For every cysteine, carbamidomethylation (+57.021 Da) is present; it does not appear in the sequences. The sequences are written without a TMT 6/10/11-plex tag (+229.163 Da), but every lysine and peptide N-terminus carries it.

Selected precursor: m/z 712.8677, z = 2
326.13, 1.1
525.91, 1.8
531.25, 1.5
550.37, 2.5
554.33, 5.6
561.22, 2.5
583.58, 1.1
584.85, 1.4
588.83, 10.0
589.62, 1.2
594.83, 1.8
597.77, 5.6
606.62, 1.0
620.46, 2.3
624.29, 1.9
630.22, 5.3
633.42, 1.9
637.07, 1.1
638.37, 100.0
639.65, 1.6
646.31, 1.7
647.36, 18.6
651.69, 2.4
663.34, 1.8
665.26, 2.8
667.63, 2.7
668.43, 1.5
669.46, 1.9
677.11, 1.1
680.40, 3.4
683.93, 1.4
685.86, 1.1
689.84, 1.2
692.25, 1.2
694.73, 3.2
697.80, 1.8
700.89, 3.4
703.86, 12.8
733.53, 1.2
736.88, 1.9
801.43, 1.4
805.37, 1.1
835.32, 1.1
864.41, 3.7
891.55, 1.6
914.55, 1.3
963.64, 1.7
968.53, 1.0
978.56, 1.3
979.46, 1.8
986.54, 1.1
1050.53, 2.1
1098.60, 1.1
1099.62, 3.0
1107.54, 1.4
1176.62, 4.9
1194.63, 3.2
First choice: DGAFLMDAGSVL
Confidence in the match: 90%
Formula: C60[13C]4H102N13[15N]O20S
Monoisotopic mass: 1423.7220 Da
Precursor mass error: -0.8 ppm
Source protein: SEC24 homolog A, COPII coat complex component (Sec24a, D3ZZA8)
Precursor neutral mass: 1423.721 Da
Termini: one end was not made by the enzyme
Annotated peaks:
561.22 y6+
620.46 b4+
703.86 prec-H2O++
864.41 b6+
1050.53 b8+
1176.62 b10-H2O+
1194.63 b10+

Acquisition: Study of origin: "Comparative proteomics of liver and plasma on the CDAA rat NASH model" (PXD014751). The sample was sourced from Rattus norvegicus. Recorded for this sample: strain: Han Wistar (RjHan:WI); time: 12 weeks on diet; diet: CDAA and CSAA animals mixed in one TMT plex. For digestion, trypsin was used. Peptides were fragmented with CID and the spectra were recorded on Orbitrap Fusion Lumos. Fragment tolerance: 0.5 m/z.